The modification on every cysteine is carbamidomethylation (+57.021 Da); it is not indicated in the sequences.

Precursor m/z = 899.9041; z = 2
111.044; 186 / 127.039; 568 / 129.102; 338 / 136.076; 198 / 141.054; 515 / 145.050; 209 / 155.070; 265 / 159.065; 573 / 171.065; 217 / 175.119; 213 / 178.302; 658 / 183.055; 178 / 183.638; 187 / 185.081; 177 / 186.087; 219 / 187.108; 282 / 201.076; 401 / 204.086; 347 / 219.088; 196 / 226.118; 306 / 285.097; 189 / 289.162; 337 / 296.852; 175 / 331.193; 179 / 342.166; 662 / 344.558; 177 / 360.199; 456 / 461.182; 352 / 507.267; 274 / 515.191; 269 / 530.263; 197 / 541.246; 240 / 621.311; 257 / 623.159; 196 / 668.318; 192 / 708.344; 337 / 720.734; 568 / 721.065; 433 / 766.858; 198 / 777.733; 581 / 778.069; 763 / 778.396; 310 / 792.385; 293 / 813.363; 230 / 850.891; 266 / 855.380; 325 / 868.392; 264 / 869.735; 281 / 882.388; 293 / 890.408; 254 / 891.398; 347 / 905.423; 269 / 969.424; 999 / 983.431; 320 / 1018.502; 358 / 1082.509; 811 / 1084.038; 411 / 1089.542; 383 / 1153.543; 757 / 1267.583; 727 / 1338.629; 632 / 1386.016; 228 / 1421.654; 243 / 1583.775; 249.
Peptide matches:
1. ANQM[+15.9949]ANALNM[+15.9949]SNFANR, near certain
Modifications: oxidation on M4 and oxidation on M10
Calculated monoisotopic mass: 1797.7887 Da
Precursor error: +2.8 ppm
Intensity explained: 39%
Cleavages seen: 13 of 15
Assigned peaks:
175.119	y1
186.087	b2
289.162	y2
360.199	y3
461.182	b4
507.267	y4
515.191	b5-NH3
621.311	y5
708.344	y6
813.363	b8-NH3
855.380	y7
891.398	parent-NH3^2
905.423	y8-CH4SO
969.424	y8
1018.502	y9-CH4SO
1082.509	y9
1089.542	y10-CH4SO
1153.543	y10
1267.583	y11
1338.629	y12
1421.654	y13-CH4SO

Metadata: Biological source: Arabidopsis thaliana. Aerial tissue urea extraction, streptavidin enrichment of biotinylproteins, SDS-PAGE in-gel trypsin digestion, streptavidin enrichment of biotinylpeptides, C18 nanoLC, Orbitrap Fusion Lumos, HCD, data-dependent acquisition. Experimental condition: material: aerial parts; treatment: wind 4 m/s for 5 min; genotype: MKK1-TurboID transgenic. Instrument for these spectra: Orbitrap Fusion Lumos.